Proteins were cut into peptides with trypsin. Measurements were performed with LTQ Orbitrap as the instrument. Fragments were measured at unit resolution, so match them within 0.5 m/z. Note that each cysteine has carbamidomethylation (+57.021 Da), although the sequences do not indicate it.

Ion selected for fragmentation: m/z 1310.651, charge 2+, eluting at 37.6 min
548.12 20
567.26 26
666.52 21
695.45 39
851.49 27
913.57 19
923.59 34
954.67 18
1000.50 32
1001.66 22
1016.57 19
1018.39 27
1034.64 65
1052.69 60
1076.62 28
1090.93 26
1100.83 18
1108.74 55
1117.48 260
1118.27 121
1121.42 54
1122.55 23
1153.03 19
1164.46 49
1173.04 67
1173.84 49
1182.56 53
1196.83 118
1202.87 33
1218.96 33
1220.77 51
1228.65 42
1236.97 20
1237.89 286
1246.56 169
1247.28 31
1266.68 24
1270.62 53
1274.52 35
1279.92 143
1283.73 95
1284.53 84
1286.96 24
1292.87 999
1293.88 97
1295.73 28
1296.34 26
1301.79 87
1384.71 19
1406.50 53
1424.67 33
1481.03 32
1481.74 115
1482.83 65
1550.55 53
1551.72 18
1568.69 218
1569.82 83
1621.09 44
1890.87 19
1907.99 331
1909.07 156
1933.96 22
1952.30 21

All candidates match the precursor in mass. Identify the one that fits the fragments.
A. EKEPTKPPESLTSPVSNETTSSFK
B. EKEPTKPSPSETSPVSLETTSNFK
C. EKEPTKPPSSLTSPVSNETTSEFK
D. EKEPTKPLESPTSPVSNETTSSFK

D

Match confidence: near certain, 99%
Annotation: 913.57 = y8 | 1000.50 = y9 | 1196.83 = y11 | 1283.73 = y12 | 1384.71 = y13 | 1481.74 = y14 | 1568.69 = y15 | 1907.99 = y18 | 1117.48 = y21++ | 1246.56 = y23++ | 923.59 = b8 | 1052.69 = b9 | 1424.67 = b13 | 1621.09 = b15 | 1266.68 = y12-NH3 | 567.26 = b5-H2O | 695.45 = b6-H2O | 1034.64 = b9-H2O | 1933.96 = b18-NH3 | 1301.79 = prec-H2O++ | 1001.66 = y9 isotope | 1284.53 = y12 isotope | 1482.83 = y14 isotope | 1569.82 = y15 isotope | 1909.07 = y18 isotope